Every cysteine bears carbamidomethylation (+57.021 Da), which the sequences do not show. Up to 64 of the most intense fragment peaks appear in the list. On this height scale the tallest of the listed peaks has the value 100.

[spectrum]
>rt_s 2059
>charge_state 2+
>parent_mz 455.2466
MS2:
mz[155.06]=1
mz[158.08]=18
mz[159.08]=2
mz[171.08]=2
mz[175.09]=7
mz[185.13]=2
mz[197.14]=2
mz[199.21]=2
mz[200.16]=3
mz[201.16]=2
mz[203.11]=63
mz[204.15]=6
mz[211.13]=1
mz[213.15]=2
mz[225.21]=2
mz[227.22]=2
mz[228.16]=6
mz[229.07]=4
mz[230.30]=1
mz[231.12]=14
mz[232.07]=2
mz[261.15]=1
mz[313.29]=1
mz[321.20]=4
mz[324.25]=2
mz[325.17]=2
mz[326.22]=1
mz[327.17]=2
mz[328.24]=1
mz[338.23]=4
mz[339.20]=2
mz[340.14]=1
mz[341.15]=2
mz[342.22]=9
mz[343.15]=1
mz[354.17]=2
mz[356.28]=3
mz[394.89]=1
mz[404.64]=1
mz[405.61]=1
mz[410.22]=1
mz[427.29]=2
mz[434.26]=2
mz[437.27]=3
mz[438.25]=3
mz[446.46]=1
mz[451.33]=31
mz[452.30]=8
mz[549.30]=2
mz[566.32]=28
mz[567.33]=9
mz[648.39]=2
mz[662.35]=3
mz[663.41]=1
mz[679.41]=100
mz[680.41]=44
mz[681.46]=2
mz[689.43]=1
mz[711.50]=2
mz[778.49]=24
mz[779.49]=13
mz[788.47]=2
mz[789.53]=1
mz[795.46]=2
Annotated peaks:
175.09: y1
338.23: y2
451.33: y3
566.32: y4
679.41: y5
778.49: y6
231.12: b2
158.08: y1-17
321.20: y2-17
434.26: y3-17
662.35: y5-17
203.11: a2
452.30: y3 isotope
567.33: y4 isotope
663.41: y5-17 isotope
680.41: y5 isotope
779.49: y6 isotope
First choice: MVLDLYR
Conf.: 99%
Alternative assignments: none
Modified residues: none | Error: -0.4 ppm | Matched intensity: 79% | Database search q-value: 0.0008 | Neutral mass: 908.479 Da

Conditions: Sample details: organism: enrichment culture (Acetobacterium wieringae and Comamonas sp.); material: cells; medium: H2/bicarbonate minimal medium; treatment: isoprene; time: 10 days. The protease used was trypsin. The instrument in this experiment was Orbitrap Fusion Lumos; ions were fragmented by HCD. Fragments were measured at unit resolution, so match them within 0.5 m/z.